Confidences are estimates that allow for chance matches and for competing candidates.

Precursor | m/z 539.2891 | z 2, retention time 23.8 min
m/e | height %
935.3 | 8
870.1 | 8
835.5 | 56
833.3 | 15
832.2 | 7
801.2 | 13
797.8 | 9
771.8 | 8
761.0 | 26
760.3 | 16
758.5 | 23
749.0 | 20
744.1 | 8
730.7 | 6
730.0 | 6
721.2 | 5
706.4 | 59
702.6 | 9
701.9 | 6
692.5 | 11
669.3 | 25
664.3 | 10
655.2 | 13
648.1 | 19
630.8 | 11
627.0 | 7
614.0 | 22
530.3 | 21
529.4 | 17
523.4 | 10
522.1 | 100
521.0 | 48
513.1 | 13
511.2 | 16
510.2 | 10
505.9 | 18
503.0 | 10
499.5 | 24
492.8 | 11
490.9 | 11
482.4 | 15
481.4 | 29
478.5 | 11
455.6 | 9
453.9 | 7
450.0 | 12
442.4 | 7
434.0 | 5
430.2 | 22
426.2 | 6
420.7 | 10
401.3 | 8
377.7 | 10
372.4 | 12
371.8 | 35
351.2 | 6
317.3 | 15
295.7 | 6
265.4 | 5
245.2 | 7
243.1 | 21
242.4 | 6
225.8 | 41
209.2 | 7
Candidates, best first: {"NQEYILAAR": 0.99}
PTMs: none; Molecular formula: C47H76N14O15; Calculated monoisotopic mass: 1076.5615 Da; Explained intensity: 24%; Cleavages seen: 4 of 8; Species: Trichococcus patagoniensis; Precursor neutral mass: 1076.564 Da; Order not fixed by the main ion series: N1-Q2, Y4-I5, A7-R9
Assigned peaks:
- y6, 706.4
- y7, 835.5
- b3, 371.8
- y4, 430.2
- b2, 243.1
- prec-H2O++, 530.3
- b5, 648.1
- y3, 317.3

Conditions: The analysed material came from Trichococcus patagoniensis. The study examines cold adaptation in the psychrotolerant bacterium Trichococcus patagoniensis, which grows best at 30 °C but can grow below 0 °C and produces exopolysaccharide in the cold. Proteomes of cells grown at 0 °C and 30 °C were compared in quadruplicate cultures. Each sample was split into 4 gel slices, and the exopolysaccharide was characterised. Recorded for this sample: strain: DSM 18806T; material: cells; treatment: growth at 30 °C; extract: French press lysate, in-gel tryptic digest; fraction: gel slice d. Digestion enzyme: trypsin. Tandem mass spectra were obtained on LTQ Orbitrap by means of CID fragmentation. The fragment scans are low resolution (about ±0.5 m/z).